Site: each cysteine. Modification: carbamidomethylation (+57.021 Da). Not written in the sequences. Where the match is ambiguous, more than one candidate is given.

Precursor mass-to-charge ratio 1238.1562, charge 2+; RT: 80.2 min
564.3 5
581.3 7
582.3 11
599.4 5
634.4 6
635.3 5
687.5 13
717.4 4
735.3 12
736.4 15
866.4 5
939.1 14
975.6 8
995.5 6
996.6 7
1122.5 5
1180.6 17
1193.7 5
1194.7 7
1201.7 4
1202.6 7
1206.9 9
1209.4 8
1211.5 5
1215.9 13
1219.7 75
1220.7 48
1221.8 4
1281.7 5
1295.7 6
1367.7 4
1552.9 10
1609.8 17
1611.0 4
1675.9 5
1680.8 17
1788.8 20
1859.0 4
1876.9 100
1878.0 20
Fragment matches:
m/z 687.5: y7
m/z 996.6: y10
m/z 1180.6: y12
m/z 1281.7: y13
m/z 1552.9: y16
m/z 1609.8: y17
m/z 1680.8: y18
m/z 1876.9: y20
m/z 939.1: y20^2
m/z 995.5: y21^2
m/z 599.4: b7
m/z 866.4: b10
m/z 1194.7: b14
m/z 1295.7: b15
m/z 1675.9: b19
m/z 1788.8: b20
m/z 1859.0: y20-H2O
m/z 581.3: b7-H2O
m/z 582.3: b7-NH3
m/z 1611.0: y17+i
m/z 1878.0: y20+i
Peptide: NATGAAIPVAGPSSTPSPVIPVADASK
Estimated confidence: 0.90
Formula: C108H179N29O37 | Explained intensity: 55% | Bond coverage: 10 of 26 | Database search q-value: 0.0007 | From protein: General negative regulator of transcription subunit 3 (NOT3, P06102) | Protein's organism: Saccharomyces cerevisiae

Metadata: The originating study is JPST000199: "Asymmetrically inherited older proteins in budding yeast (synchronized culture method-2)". The sample was prepared from Saccharomyces cerevisiae. The study seeks yeast proteins whose older copies are preferentially retained by mother cells at division, which may contribute to replicative aging. Virgin G1 cells were grown through one synchronized cycle while newly synthesized proteins were labelled with stable-isotope amino acids; mother and daughter cells were then separated and their proteomes analysed in three datasets, each fractionated. Protein digestion was performed with trypsin. Instrument used: LTQ Orbitrap. Fragment tolerance: 0.5 m/z.